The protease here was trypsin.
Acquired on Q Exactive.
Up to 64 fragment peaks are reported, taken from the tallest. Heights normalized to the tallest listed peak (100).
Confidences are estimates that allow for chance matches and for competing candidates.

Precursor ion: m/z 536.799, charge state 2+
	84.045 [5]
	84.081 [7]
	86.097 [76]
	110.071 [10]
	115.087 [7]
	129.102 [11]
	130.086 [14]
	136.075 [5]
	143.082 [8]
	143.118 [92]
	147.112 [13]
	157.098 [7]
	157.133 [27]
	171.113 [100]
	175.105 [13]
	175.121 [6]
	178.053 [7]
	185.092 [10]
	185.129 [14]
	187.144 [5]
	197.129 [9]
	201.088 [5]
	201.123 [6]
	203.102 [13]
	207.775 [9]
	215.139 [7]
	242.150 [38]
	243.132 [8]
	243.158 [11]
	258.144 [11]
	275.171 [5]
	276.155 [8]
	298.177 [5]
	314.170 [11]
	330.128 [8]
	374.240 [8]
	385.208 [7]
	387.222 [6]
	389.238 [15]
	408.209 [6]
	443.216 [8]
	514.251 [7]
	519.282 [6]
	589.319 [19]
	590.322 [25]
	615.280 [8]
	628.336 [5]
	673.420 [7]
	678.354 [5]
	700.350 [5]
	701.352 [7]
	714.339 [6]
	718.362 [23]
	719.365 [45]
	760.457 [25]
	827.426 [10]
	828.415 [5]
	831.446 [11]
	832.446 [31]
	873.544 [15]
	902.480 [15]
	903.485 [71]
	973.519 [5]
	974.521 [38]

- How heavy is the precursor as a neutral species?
  Computed: 1071.583 Da. Method: (m/z − 1.00728) × 2.

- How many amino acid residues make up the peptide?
  Length: 10 residues.

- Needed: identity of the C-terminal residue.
  Lysine [K].

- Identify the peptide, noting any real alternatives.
  VAALEAELEK
Certainty: very high
Alternatives: none found

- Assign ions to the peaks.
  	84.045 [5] immonium E-18
	84.081 [7] immonium K-17
	86.097 [76] immonium L/I
	110.071 [10] none
	115.087 [7] int AA-28
	129.102 [11] y(1)-18
	130.086 [14] y(1)-17
	136.075 [5] none
	143.082 [8] int AA
	143.118 [92] a(2)
	147.112 [13] y(1)
	157.098 [7] none
	157.133 [27] int AL-28
	171.113 [100] b(2)
	175.105 [13] none
	175.121 [6] none
	178.053 [7] none
	185.092 [10] none
	185.129 [14] int AL
	187.144 [5] none
	197.129 [9] none
	201.088 [5] int EA
	201.123 [6] none
	203.102 [13] none
	207.775 [9] none
	215.139 [7] int LE-28
	242.150 [38] b(3)
	243.132 [8] int LE
	243.158 [11] none
	258.144 [11] y(2)-18
	275.171 [5] none
	276.155 [8] y(2)
	298.177 [5] none
	314.170 [11] int ALE
	330.128 [8] int EAE
	374.240 [8] none
	385.208 [7] int AALE
	387.222 [6] none
	389.238 [15] y(3)
	408.209 [6] none
	443.216 [8] int LEAE
	514.251 [7] none
	519.282 [6] none
	589.319 [19] y(5)
	590.322 [25] none
	615.280 [8] none
	628.336 [5] none
	673.420 [7] none
	678.354 [5] none
	700.350 [5] y(6)-18
	701.352 [7] none
	714.339 [6] none
	718.362 [23] y(6)
	719.365 [45] none
	760.457 [25] none
	827.426 [10] none
	828.415 [5] none
	831.446 [11] y(7)
	832.446 [31] none
	873.544 [15] none
	902.480 [15] y(8)
	903.485 [71] none
	973.519 [5] y(9)
	974.521 [38] none

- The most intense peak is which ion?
  The m/z 171.113 peak is b(2), meaning the first 2 residues (VA), charge 1+.